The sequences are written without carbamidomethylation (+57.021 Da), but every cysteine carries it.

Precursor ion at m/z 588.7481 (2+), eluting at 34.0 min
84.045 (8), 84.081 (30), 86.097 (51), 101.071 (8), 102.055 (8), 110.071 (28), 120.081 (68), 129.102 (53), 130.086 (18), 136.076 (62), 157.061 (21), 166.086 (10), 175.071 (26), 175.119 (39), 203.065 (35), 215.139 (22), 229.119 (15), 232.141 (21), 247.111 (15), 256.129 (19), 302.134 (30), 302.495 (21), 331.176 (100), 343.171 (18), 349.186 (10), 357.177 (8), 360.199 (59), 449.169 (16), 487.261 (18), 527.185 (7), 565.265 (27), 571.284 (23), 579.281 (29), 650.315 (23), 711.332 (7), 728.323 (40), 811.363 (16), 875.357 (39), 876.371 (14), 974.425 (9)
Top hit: SDVM[+15.9949]YTDW[+15.9949]K - leaning, 75%
Precursor neutral mass: 1175.482 Da
Peak labels:
84.045 8 ?
84.081 30 K-NH3 immonium
86.097 51 ?
101.071 8 ?
102.055 8 ?
110.071 28 ?
120.081 68 ?
129.102 53 y1-H2O
130.086 18 y1-NH3
136.076 62 Y immonium
157.061 21 ?
166.086 10 ?
175.071 26 a2
175.119 39 ?
203.065 35 b2
215.139 22 ?
229.119 15 ?
232.141 21 ?
247.111 15 ?
256.129 19 ?
302.134 30 b3
302.495 21 ?
331.176 100 y2-H2O
343.171 18 ?
349.186 10 y2
357.177 8 ?
360.199 59 ?
449.169 16 b4
487.261 18 ?
527.185 7 ?
565.265 27 y4
571.284 23 ?
579.281 29 ?
650.315 23 ?
711.332 7 ?
728.323 40 y5
811.363 16 y6-CH4SO
875.357 39 y6
876.371 14 ?
974.425 9 y7

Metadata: The sample was prepared from Homo sapiens. Sample conditions: material: depleted plasma; treatment: adalimumab; clinical group: axial spondyloarthritis, non-responder. The protease used was trypsin. The mass spectrometer used for acquisition was Q Exactive HF.